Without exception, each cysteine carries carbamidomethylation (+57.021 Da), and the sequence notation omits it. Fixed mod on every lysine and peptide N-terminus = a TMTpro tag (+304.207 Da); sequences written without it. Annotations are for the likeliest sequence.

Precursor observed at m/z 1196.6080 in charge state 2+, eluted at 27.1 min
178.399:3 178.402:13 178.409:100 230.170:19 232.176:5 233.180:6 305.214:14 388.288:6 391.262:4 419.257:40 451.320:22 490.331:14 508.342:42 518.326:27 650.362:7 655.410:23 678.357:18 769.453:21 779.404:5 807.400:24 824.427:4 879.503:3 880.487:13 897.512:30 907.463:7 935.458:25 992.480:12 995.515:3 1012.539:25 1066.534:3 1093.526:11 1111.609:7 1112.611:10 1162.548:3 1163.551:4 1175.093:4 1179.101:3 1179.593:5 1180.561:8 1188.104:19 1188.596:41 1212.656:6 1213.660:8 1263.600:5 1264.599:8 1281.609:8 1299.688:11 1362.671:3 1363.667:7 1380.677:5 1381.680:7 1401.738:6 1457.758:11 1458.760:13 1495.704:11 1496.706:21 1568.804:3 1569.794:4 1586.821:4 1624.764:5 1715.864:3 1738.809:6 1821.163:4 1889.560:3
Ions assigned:
451.320 → y1 +K
508.342 → y2 +G
655.410 → y3 +F
769.453 → y4 +N
897.512 → y5 +Q
1012.539 → y6 +D
1111.609 → y7 +V
1212.656 → y8 +T
1299.688 → y9 +S
1457.758 → y11 +GT
419.257 → b1 +N
518.326 → b2 +V
678.357 → b3 +C
807.400 → b4 +E
935.458 → b5 +Q
992.480 → b6 +G
1093.526 → b7 +T
1180.561 → b8 +S
1281.609 → b9 +T
1380.677 → b10 +V
1495.704 → b11 +D
880.487 → y5-17
995.515 → y6-17
1162.548 → b8-18
1263.600 → b9-18
1362.671 → b10-18
391.262 → a1
490.331 → a2
650.362 → a3
779.404 → a4
907.463 → a5
1188.104 → precursor-17^2
305.214 → tag ion
1163.551 → b8-18+i
1188.596 → precursor-17^2+i
1213.660 → y8+i
1264.599 → b9-18+i
1381.680 → b10+i
1458.760 → y11+i
Top candidate: NVCEQGTSTVDQNFGK, probability 99%
Chemical formula: C88[13C]14H164N24[15N]4O35S
Theoretical neutral mass: 2391.1986 Da
Error: +1.2 ppm
Matched intensity: 69%
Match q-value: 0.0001
Organism: Homo sapiens
Measured neutral mass: 2391.201 Da
Order not shown by the fragments: none

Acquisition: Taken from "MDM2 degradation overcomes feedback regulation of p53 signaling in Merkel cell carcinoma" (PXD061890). Species sampled: Homo sapiens. Protease for the digest: trypsin. Spectra from Orbitrap Fusion Lumos, fragmentation method HCD.